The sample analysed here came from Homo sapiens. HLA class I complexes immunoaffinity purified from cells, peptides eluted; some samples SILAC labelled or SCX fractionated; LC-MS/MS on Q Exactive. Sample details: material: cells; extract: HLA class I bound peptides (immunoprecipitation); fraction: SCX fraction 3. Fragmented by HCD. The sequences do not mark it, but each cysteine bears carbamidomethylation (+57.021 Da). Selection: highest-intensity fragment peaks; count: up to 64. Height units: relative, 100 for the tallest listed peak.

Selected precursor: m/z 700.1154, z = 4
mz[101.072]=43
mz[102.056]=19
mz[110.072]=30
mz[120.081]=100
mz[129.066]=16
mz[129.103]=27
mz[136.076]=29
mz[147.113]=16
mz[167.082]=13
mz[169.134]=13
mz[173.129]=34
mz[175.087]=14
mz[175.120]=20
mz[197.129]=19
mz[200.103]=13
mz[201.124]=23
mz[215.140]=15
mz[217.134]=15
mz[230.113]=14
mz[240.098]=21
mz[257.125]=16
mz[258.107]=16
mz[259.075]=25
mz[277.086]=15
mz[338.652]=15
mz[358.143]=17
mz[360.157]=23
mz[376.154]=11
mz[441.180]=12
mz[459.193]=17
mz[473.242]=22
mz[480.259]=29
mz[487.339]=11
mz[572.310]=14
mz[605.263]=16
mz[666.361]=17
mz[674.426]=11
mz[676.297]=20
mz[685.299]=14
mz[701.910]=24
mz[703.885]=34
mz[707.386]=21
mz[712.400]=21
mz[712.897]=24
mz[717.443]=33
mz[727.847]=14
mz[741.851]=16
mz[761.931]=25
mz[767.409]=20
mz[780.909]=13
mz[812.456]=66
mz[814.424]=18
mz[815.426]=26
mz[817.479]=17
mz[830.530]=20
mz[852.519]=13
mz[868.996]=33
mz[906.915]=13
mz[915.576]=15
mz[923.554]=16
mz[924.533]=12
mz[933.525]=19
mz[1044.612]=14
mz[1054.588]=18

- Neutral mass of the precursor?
  2796.432 Da, where the mass equals 4 times (m/z − 1.00728).

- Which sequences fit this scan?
  EM(ox)VTQAQQEITVQQLMAHLDAIRK 0.99

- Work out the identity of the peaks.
  y14 2+ at 812.456; imm(Q) at 101.072; y12-NH3 2+ at 703.885; y15 2+ at 868.996; imm(H) at 110.072; y1-H2O at 129.103; b2-H2O at 259.075; y13 2+ at 761.931; y12 2+ M+1 at 712.897; y12 2+ at 712.400; b6 at 676.297; a1 at 102.056; y16 2+ at 933.525; y9 at 1054.588; b4-H2O at 459.193; b3-H2O at 358.143; y8 at 923.554; b5 at 605.263; y1 at 147.113; b2 at 277.086; y7 at 852.519; y4 at 487.339; b3 at 376.154